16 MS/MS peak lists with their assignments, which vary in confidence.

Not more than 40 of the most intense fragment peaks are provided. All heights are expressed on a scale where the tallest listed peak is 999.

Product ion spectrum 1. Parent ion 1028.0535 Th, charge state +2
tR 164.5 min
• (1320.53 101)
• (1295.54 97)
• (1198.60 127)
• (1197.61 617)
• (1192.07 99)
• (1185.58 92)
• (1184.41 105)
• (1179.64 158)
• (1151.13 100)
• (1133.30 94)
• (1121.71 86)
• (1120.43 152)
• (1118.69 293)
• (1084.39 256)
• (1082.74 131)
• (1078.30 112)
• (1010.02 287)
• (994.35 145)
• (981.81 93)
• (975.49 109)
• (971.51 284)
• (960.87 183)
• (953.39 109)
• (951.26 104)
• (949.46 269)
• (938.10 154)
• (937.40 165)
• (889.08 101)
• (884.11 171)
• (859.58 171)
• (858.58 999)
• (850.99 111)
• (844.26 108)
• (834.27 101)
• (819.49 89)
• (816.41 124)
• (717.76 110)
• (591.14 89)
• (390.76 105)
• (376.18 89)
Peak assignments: 376.18 = y1 +K(tmt), 858.58 = y6, 971.51 = y7 +L, 1118.69 = y8 +F, 937.40 = b8, 1084.39 = b9 +F, 1197.61 = b10 +L, 1179.64 = b10-H2O, 859.58 = y6 isotope, 1198.60 = b10 isotope
Leading candidate: DVFADEFIFLPGNTLK(tmt) [90%]

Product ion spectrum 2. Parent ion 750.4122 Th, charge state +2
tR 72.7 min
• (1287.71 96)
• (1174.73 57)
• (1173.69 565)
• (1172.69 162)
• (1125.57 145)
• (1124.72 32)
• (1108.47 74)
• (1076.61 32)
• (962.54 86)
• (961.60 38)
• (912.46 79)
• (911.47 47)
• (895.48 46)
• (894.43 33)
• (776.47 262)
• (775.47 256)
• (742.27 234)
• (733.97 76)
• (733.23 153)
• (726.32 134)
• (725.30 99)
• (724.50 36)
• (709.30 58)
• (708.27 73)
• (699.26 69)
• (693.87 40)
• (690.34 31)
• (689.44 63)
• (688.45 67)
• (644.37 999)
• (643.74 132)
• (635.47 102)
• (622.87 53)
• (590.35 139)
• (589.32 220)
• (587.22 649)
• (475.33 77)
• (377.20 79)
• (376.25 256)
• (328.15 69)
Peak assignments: 376.25 = y1 +K(tmt), 475.33 = y2 +V, 589.32 = y3 +N, 688.45 = y4 +V, 775.47 = y5 +S, 961.60 = y6 +W, 1172.69 = y8 +PN, 587.22 = y8++, 643.74 = y9++ +N, 328.15 = b3 +NVN, 725.30 = b6 +PNW, 911.47 = b8 +SV, 1124.72 = b10 +NV, 708.27 = b6-NH3, 894.43 = b8-NH3, 742.27 = precursor-NH3++, 377.20 = y1 isotope
Leading candidate: NVNPNWSVNVK(tmt) [99%]

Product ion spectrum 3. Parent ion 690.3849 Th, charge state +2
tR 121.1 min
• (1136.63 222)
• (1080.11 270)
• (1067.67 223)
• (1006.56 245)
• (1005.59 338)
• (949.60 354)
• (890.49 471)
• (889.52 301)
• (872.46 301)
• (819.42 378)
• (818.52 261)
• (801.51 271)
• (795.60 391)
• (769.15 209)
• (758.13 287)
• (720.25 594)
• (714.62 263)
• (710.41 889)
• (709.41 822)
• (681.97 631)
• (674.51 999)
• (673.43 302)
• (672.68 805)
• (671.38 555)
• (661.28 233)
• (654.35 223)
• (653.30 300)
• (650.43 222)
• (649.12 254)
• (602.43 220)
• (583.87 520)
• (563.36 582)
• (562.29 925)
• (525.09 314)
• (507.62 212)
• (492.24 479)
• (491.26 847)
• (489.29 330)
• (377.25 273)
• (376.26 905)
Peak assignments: 376.26 = y1 +K(tmt), 491.26 = y2 +D, 562.29 = y3 +A, 709.41 = y4 +F, 671.38 = b6, 818.52 = b7 +F, 889.52 = b8 +A, 653.30 = b6-H2O, 377.25 = y1 isotope
Leading candidate: TLVEDLFADK(tmt) [85%]

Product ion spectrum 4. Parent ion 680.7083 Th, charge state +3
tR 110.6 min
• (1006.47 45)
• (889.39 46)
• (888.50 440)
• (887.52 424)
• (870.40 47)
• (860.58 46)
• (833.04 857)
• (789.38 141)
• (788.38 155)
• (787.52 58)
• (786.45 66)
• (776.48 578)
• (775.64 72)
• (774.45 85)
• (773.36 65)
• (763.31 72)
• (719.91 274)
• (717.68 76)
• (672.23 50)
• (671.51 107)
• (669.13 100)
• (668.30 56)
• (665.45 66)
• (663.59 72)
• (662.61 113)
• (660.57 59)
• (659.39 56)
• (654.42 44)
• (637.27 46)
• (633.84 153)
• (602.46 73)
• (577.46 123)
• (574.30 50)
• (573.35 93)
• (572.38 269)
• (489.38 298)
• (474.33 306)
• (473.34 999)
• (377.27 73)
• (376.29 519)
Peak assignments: 376.29 = y1 +K(tmt), 489.38 = y2 +I, 602.46 = y3 +L, 774.45 = y5 +GD, 887.52 = y6 +L, 763.31 = b5, 1006.47 = b7 +N(deam)Q, 577.46 = b8++ +M(ox), 633.84 = b9++ +L, 662.61 = b10++ +G, 719.91 = b11++ +D, 776.48 = b12++ +L, 833.04 = b13++ +I, 860.58 = b6-H2O, 377.27 = y1 isotope
Leading candidate: (tmt)-AYVEAN(deam)QM(ox)LGDLIK(tmt) [85%]; or (tmt)-AYVEANQ(deam)M(ox)LGDLIK(tmt) [10%]
Same sequence; the site is what is uncertain.

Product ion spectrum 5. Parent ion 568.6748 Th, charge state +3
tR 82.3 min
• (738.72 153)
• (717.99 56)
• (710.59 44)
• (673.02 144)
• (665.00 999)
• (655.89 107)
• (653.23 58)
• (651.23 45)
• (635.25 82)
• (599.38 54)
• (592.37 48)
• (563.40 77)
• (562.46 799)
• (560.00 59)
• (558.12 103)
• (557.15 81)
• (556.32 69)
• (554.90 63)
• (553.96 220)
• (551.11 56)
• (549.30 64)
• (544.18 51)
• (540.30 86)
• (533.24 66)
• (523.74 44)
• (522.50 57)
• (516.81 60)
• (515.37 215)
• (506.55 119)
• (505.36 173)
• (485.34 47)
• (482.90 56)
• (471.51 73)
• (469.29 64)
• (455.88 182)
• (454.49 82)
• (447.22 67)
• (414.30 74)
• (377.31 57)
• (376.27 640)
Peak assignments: 376.27 = y1 +K(tmt), 562.46 = y2 +W, 471.51 = b2 +K(tmt)L, 599.38 = b3 +Q, 515.37 = b7++, 665.00 = b9++ +LW, 454.49 = b2-NH3, 377.31 = y1 isotope, 563.40 = y2 isotope
Leading candidate: K(tmt)LQEVDSLWK(tmt) [70%]; or (tmt)-KLQEVDSLWK(tmt) [5%]
Same sequence; the site is what is uncertain.

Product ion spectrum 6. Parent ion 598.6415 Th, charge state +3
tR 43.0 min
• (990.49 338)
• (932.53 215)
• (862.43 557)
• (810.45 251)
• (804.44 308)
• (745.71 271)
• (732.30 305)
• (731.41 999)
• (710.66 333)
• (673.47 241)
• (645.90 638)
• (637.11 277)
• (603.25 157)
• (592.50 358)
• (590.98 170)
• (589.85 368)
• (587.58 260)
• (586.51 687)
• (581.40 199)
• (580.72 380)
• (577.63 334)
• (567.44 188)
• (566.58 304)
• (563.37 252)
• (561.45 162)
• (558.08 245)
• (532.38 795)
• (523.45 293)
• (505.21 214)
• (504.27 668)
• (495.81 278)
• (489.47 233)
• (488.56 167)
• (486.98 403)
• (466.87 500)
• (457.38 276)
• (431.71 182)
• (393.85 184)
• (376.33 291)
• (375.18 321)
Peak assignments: 375.18 = y3 +AER, 504.27 = y4 +E, 603.25 = y5 +V, 731.41 = y6 +Q, 862.43 = y7 +M, 431.71 = y7++, 990.49 = y8 +Q, 495.81 = y8++, 561.45 = y9++ +M, 457.38 = b2 +VK(tmt), 586.51 = b3 +E, 673.47 = b4 +S, 804.44 = b5 +M, 932.53 = b6 +Q, 466.87 = b6++, 532.38 = b7++ +M, 645.90 = b9++ +QV, 710.66 = b10++ +E, 810.45 = b12++ +AE, 523.45 = b7-H2O++, 505.21 = y4 isotope, 587.58 = b3 isotope, 732.30 = y6 isotope
Leading candidate: VK(tmt)ESMQMQVEAER [99%]

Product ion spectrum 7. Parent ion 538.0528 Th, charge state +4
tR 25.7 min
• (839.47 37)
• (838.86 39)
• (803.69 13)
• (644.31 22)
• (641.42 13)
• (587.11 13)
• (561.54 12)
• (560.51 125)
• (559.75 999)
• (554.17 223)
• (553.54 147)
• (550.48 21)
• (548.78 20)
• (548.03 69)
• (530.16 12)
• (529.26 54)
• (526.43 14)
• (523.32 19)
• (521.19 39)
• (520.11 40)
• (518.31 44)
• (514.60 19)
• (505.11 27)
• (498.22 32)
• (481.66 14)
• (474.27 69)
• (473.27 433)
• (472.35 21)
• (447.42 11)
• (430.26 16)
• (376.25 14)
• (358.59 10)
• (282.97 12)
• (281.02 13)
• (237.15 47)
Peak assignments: 644.31 = b7++, 473.27 = y2 or b2, 559.75 = y11+++ or b11+++
Leading candidate: (tmt)-KDENK(tmt)VDGM(ox)NAPK(tmt) [60%]; or K(tmt)DENK(tmt)VDGM(ox)NAPK(tmt) [20%]
Same sequence; the site is what is uncertain.

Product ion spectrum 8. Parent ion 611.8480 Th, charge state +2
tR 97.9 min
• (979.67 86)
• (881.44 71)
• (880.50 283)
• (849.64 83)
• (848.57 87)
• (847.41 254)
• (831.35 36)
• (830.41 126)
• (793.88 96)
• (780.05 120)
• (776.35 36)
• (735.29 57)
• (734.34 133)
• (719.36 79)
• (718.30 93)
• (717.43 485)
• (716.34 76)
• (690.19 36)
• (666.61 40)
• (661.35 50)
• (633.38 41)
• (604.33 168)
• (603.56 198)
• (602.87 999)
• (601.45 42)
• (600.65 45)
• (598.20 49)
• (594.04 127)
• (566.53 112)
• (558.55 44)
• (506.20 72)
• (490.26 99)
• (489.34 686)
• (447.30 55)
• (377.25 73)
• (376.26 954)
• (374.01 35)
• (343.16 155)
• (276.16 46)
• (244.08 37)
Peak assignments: 376.26 = y1 +K(tmt), 489.34 = y2 +L, 717.43 = y4 +DL, 880.50 = y5 +Y, 979.67 = y6 +V, 244.08 = b2 +QD, 343.16 = b3 +V, 506.20 = b4 +Y, 734.34 = b6 +DL, 847.41 = b7 +L, 716.34 = b6-H2O, 830.41 = b7-NH3, 602.87 = precursor-H2O++, 377.25 = y1 isotope, 490.26 = y2 isotope, 718.30 = y4 isotope, 735.29 = b6 isotope, 831.35 = b7-NH3 isotope, 848.57 = b7 isotope, 881.44 = y5 isotope
Leading candidate: QDVYDLLK(tmt) [99%]

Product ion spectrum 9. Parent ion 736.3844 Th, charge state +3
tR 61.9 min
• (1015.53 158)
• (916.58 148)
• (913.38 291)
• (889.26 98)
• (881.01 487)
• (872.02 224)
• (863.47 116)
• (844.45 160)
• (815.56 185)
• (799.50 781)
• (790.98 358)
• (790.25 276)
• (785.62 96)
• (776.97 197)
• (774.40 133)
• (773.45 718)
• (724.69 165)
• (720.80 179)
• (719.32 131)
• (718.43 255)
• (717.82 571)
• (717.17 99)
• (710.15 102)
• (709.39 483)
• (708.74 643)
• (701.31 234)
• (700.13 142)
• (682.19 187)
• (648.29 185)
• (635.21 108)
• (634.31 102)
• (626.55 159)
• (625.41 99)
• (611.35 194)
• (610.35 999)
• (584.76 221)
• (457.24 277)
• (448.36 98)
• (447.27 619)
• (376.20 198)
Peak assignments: 376.20 = y1 +K(tmt), 447.27 = y2 +A, 610.35 = y3 +Y, 773.45 = y4 +Y, 844.45 = y5 +A, 1015.53 = y7 +GN, 815.56 = y10++ +K(tmt)EQ, 889.26 = y11++ +F, 625.41 = b9++, 682.19 = b10++ +N, 717.82 = b11++ +A, 799.50 = b12++ +Y, 881.01 = b13++ +Y, 916.58 = b14++ +A, 872.02 = b13-H2O++, 448.36 = y2 isotope, 611.35 = y3 isotope, 774.40 = y4 isotope
Leading candidate: EAETFK(tmt)EQGNAYYAK(tmt) [99%]

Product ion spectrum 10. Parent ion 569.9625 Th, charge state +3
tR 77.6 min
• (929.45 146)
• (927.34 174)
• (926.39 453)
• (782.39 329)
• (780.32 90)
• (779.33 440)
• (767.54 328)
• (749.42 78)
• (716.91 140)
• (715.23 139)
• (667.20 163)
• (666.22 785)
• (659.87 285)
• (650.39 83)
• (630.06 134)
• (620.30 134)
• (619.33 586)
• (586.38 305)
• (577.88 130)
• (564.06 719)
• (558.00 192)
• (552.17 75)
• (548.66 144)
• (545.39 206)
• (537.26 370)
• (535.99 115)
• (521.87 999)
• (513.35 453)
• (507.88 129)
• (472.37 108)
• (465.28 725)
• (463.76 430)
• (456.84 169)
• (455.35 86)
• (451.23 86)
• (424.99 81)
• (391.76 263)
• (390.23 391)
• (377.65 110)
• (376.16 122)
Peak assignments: 537.26 = y4, 666.22 = y5 +E, 779.33 = y6 +L, 926.39 = y7 +F, 463.76 = y7++, 545.39 = y8++ +Y, 472.37 = b2 +K(tmt)N, 619.33 = b3 +F, 782.39 = b4 +Y, 391.76 = b4++, 929.45 = b5 +F, 465.28 = b5++, 521.87 = b6++ +L, 586.38 = b7++ +E, 659.87 = b8++ +M(ox), 716.91 = b9++ +N, 767.54 = b10++ +T, 390.23 = y3 or y6++, 564.06 = precursor-H2O+++, 620.30 = b3 isotope, 667.20 = y5 isotope, 780.32 = y6 isotope, 927.34 = y7 isotope
Leading candidate: K(tmt)NFYFLEM(ox)NTR [85%]; or (tmt)-KNFYFLEM(ox)NTR [15%]
Same sequence; the site is what is uncertain.

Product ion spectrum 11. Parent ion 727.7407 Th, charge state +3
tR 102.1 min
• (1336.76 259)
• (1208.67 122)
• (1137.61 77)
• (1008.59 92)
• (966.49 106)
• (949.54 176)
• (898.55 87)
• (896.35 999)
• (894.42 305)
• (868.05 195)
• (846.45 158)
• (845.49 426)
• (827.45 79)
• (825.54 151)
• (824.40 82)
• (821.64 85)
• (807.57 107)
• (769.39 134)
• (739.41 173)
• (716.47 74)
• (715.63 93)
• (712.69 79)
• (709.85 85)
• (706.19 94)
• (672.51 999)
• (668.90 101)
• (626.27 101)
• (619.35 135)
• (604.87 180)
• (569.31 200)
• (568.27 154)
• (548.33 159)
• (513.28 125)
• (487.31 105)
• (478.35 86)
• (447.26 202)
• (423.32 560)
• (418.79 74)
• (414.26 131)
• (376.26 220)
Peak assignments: 376.26 = y1 +K(tmt), 447.26 = y2 +A, 548.33 = y3 +T, 619.35 = y4 +A, 845.49 = y6 +PE, 423.32 = y6++, 487.31 = y7++ +Q, 807.57 = y13++, 568.27 = b6, 824.40 = b8 +QQ, 1008.59 = b10 +LA, 1137.61 = b11 +E, 569.31 = b11++, 1208.67 = b12 +A, 604.87 = b12++, 1336.76 = b13 +Q, 668.90 = b13++, 868.05 = b17++, 827.45 = y6-H2O, 894.42 = b18-H2O++, 846.45 = y6 isotope
Leading candidate: ALQAAIQQLAEAQPEATAK(tmt) [99%]

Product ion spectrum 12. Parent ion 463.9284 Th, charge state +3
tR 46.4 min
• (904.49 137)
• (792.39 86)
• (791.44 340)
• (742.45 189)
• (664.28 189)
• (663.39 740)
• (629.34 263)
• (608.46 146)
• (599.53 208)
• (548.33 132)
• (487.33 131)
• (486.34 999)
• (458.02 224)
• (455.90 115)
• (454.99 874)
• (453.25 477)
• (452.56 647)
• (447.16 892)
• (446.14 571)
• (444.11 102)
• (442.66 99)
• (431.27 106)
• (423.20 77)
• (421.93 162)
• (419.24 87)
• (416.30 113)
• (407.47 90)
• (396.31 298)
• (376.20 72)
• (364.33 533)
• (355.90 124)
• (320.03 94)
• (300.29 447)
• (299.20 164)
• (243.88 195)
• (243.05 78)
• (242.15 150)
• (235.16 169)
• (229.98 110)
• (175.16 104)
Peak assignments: 175.16 = y1 +R, 419.24 = y3 +ML, 548.33 = y4 +E, 663.39 = y5 +D, 791.44 = y6 +Q, 396.31 = y6++, 904.49 = y7 +L, 452.56 = y7++, 243.88 = b2++ +K(tmt)Q, 300.29 = b3++ +L, 364.33 = b4++ +Q, 421.93 = b5++ +D, 608.46 = b8++ +EML, 486.34 = b2 or b6++, 599.53 = b3 or b8-H2O++, 458.02 = precursor-H2O+++, 664.28 = y5 isotope, 792.39 = y6 isotope
Leading candidate: K(tmt)QLQDEMLR [90%]

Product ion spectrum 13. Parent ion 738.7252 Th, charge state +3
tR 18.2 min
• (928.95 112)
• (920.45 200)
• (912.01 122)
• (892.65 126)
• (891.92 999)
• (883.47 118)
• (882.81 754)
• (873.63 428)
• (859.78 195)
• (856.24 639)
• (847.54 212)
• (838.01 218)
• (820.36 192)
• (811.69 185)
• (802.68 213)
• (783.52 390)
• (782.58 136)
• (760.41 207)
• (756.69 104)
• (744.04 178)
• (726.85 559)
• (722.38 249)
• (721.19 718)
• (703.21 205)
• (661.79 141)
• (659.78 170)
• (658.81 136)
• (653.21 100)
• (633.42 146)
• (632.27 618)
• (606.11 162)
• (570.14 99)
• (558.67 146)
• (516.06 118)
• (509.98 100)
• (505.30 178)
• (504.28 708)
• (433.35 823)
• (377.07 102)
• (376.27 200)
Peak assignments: 376.27 = y1 +K(tmt), 433.35 = y2 +G, 504.28 = y3 +A, 632.27 = y5 +GA, 703.21 = y6 +A, 928.95 = y19++, 820.36 = b16++, 856.24 = b17++ +A, 891.92 = b18++ +A, 756.69 = b14++ or y15++, 505.30 = y3 isotope, 633.42 = y5 isotope
Leading candidate: K(tmt)EGTGSTATSSSSTAGAAGK(tmt) [75%]; or (tmt)-KEGTGSTATSSSSTAGAAGK(tmt) [10%]
Same sequence; the site is what is uncertain.

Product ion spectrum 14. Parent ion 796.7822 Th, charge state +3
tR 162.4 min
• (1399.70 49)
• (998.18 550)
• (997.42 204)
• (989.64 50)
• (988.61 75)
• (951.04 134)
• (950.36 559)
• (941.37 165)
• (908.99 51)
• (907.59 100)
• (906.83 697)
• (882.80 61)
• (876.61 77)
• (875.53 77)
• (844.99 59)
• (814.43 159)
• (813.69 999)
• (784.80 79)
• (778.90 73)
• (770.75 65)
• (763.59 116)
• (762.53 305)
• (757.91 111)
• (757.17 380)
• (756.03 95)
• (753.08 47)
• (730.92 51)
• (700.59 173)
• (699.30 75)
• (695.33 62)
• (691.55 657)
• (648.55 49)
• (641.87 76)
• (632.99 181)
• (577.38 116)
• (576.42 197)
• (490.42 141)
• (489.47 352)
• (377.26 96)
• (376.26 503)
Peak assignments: 376.26 = y1 +K(tmt), 489.47 = y2 +L, 576.42 = y3 +S, 762.53 = y4 +W, 875.53 = y5 +I, 988.61 = y6 +L, 1399.70 = b11, 700.59 = b11++, 757.17 = b12++ +L, 813.69 = b13++ +I, 906.83 = b14++ +W, 950.36 = b15++ +S, 641.87 = b10-H2O++, 691.55 = b11-H2O++, 763.59 = y4 isotope, 989.64 = y6 isotope
Leading candidate: (tmt)-FIM(ox)TASSDTTVLIWSLK(tmt) isolated at M+1 [99%]

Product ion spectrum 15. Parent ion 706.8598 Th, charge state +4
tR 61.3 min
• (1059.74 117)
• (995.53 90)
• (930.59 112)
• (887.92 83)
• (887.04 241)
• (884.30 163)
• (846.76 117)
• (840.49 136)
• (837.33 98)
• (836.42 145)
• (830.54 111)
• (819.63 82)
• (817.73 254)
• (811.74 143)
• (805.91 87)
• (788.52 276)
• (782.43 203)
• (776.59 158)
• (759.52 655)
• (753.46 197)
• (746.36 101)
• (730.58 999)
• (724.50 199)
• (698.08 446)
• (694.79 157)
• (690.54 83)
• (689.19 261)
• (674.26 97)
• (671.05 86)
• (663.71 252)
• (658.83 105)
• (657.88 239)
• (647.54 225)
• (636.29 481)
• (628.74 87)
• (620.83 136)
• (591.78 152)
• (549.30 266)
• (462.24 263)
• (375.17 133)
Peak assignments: 375.17 = y3 +SIR, 462.24 = y4 +S, 549.30 = y5 +S, 636.29 = y6 +S, 836.42 = y8 +EA, 647.54 = b10++, 746.36 = b12++ +PT, 830.54 = b14++ +PA, 887.04 = b15++ +L, 930.59 = b16++ +S, 1059.74 = b18++ +EE, 730.58 = b19+++ +A, 759.52 = b20+++ +S, 837.33 = y8 isotope
Leading candidate: TDHPEIGEGK(tmt)PTPALSEEASSSSIR [99%]

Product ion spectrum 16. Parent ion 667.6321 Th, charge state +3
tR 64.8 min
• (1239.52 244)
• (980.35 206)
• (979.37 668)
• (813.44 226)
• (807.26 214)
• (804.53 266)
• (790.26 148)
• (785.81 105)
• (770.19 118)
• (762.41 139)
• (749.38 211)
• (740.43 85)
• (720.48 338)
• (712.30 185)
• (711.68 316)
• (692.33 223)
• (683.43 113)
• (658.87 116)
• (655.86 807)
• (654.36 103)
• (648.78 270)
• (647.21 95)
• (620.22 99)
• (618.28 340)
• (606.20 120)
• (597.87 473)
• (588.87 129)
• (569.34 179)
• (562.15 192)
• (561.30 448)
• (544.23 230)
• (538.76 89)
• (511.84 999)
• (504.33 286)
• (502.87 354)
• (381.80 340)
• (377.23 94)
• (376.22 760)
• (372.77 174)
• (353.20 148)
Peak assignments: 376.22 = y1 +K(tmt), 504.33 = y2 +Q, 561.30 = y3 +G, 618.28 = y4 +G, 353.20 = y5++ +S, 762.41 = y6 +G, 381.80 = y6++, 511.84 = y8++ +PY, 569.34 = y9++ +D, 597.87 = y10++ +G, 720.48 = y12++ +NM, 785.81 = y13++ +M, 807.26 = b9, 979.37 = b11 +GD, 538.76 = b12++ +P, 1239.52 = b13 +Y, 620.22 = b13++, 648.78 = b14++ +G, 692.33 = b15++ +S, 749.38 = b17++ +GG, 813.44 = b18++ +Q, 588.87 = y10-H2O++, 654.36 = y11-H2O++, 790.26 = b9-NH3, 683.43 = b15-H2O++, 711.68 = b16-H2O++, 740.43 = b17-H2O++, 544.23 = b7-H2O or y3-NH3, 377.23 = y1 isotope, 980.35 = b11 isotope
Leading candidate: MGGGGAMNMGDPYGSGGQK(tmt) [99%]

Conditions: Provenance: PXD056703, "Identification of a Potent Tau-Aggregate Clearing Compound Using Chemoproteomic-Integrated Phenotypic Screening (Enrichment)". The sample originates from Homo sapiens. Conditions of this sample: strain: SH-SY5Y; material: cell lysate; extract: streptavidin enrichment of probe-labelled proteins. Peptides were produced with trypsin as the protease. Fragmentation: CID; instrument: Orbitrap Fusion Lumos. The fragment scans are low resolution (about ±0.5 m/z).